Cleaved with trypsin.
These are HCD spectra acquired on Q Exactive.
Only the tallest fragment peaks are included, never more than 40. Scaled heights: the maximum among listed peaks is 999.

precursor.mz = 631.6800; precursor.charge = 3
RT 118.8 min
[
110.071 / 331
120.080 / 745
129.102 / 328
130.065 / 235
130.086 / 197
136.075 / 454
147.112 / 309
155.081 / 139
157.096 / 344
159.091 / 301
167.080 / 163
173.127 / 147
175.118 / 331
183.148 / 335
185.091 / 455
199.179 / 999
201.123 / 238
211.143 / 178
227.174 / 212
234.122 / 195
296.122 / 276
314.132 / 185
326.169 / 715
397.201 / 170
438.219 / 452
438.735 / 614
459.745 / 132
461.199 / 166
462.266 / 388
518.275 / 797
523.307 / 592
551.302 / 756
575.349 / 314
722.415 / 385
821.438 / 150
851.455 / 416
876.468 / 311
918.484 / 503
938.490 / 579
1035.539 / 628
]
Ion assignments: 147.112 is y1; 326.169 is y5++; 821.438 is y7; 918.484 is y8; 459.745 is y8++; 438.219 is b4; 551.302 is b5; 876.468 is b8; 438.735 is b8++; 129.102 is y1-H2O; 130.086 is y1-NH3; 523.307 is a5; 110.071 is immonium H; 120.080 is immonium F
Peptide call: RSGHIPLDVPGLEIFDK (90%)
Modified residues: none
Intensity explained: 40%
Bonds covered: 7 of 16
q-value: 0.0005
Residues whose order the peaks leave open: R1-H4, P6-D8, G11-L12, E13-D16